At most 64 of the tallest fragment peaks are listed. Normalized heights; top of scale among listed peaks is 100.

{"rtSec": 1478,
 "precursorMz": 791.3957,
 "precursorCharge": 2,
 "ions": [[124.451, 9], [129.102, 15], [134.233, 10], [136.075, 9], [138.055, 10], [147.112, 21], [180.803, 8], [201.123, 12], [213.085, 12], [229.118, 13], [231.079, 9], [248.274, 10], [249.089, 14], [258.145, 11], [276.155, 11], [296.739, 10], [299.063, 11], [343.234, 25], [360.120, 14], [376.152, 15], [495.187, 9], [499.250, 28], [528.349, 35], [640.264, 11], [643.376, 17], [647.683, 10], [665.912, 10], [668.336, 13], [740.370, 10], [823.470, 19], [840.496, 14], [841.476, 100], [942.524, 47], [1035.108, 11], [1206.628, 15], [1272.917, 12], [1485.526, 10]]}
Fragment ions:
147.11: y1 +K
343.23: y3 +PV
528.35: y5 +GK
643.38: y6 +N[Deamidated]
841.48: y8 +PT
942.52: y9 +T
1206.63: y11 +TY
229.12: b2 +VE
376.15: b3 +M[Oxidation]
640.26: b5 +TY
129.10: y1-H2O
823.47: y8-H2O
668.34: y12-H2O(2+)
201.12: a2
231.08: int. M[Oxidation]T-H2O
249.09: int. M[Oxidation]T
499.25: int. PTN[Deamidated]GK
136.08: imm Y
Possible sequences:
- VEM[Oxidation]TYTPTN[Deamidated]GKPVK (confident)
Formula: C69H112N16O24S | Theoretical neutral mass: 1580.7756 Da | Precursor mass error: +0.8 ppm | Matched intensity: 67% | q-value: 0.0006 | Protein match: Isocitrate dehydrogenase [NADP] (IDH1, A0A671YFF8) | Taxon: Sparus aurata | Measured neutral mass: 1580.777 Da | Order taken from the database: V1-E2, T4-Y5, P7-T8, G10-K11, P12-V13

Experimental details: The analysed material came from Sparus aurata. Experimental condition: material: liver; trial: overcrowding; time: 54 days. Digestion: trypsin. Spectra were acquired on Q Exactive.